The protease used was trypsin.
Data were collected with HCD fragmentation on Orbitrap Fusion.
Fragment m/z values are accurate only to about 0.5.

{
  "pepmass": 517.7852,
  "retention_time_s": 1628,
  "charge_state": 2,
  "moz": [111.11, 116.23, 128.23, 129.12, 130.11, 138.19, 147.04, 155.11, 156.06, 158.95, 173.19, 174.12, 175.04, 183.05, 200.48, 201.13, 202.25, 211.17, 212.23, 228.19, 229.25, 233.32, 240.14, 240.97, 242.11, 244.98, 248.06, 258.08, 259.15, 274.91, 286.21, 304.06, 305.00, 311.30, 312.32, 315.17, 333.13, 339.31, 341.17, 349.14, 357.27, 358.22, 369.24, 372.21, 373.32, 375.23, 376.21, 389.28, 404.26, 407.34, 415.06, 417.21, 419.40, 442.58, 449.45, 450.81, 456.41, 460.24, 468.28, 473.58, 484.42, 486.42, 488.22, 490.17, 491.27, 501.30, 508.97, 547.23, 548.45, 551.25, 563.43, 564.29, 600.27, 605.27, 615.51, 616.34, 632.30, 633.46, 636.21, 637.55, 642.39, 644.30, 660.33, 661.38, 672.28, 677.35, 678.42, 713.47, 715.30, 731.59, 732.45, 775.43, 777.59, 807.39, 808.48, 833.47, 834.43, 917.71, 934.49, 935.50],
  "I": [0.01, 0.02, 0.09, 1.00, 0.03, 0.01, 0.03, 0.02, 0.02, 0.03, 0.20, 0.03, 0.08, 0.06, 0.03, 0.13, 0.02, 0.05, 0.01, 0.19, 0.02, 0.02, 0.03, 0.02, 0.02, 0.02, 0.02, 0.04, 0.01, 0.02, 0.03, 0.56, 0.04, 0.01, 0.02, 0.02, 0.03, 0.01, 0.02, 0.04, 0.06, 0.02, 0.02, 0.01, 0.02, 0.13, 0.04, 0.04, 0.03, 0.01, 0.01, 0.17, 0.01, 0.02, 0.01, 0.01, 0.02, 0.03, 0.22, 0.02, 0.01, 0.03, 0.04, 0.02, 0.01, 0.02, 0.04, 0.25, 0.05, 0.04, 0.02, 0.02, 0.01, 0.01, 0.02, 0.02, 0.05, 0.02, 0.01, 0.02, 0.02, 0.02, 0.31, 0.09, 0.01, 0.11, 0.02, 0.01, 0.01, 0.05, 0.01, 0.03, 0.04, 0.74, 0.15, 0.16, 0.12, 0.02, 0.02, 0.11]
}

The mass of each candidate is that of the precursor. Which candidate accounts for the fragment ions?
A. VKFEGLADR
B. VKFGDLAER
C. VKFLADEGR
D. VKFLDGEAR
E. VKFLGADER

Select E (VKFLGADER).

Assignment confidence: 0.99
Ion assignments:
y1 +R	175.04
y2 +E	304.06
y5 +GAD	547.23
y6 +L	660.33
y7 +F	807.39
y7^2	404.26
y8 +K	935.50
y8^2	468.28
b2 +VK	228.19
b3 +F	375.23
b4 +L	488.22
b6 +GA	616.34
y2-H2O	286.21
y6-H2O	642.39
b2-NH3	211.17
b3-H2O	357.27
b3 M+1	376.21
y6 M+1	661.38
y7 M+1	808.48